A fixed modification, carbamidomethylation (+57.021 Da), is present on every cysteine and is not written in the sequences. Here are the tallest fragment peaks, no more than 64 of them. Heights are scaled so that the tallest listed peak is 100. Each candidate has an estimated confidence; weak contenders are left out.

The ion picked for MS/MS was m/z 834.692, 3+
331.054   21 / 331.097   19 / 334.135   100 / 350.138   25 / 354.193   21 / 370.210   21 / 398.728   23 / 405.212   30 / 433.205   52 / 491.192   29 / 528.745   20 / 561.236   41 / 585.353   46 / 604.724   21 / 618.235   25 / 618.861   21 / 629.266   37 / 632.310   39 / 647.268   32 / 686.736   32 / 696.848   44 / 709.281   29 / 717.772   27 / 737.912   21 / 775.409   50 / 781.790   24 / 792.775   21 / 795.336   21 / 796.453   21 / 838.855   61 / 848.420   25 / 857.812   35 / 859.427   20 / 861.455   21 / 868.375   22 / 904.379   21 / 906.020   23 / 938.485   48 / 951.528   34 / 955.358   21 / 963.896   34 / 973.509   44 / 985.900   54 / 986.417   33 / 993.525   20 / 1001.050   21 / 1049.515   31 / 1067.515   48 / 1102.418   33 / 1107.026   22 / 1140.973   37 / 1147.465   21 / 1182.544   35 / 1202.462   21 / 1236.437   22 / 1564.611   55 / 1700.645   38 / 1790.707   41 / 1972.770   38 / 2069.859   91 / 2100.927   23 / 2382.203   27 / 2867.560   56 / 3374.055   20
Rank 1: GFEVVYM[+15.9949]TEPIDEYCVQQLK and a calcium ion in place of two protons (+37.947 Da), position not fixed by the fragments
Conf.: tentative, 40%
Observed mass: 2501.054 Da
Peak identities:
- b3, 334.135
- a4, 405.212
- b4, 433.205
- y11^2+, 696.848
- y6, 775.409
- y14^2+, 904.379
- y7, 938.485
- y15^2+, 985.900
- y8-H2O, 1049.515
- y8, 1067.515
- y18-NH3^2+, 1140.973
- y9, 1182.544
- b13, 1564.611
- y14-NH3, 1790.707
- y16, 2069.859

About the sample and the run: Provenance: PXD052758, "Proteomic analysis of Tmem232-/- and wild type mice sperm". Derived from Mus musculus. Conditions of this sample: material: sperm from caudal epididymis; time: 8 weeks old; multiplexed genotypes: Tmem232 knockout and wild type. Proteins were cut into peptides with trypsin. Run on timsTOF Pro. Where isotope peaks gave a fragment's charge, it was converted to its singly charged m/z.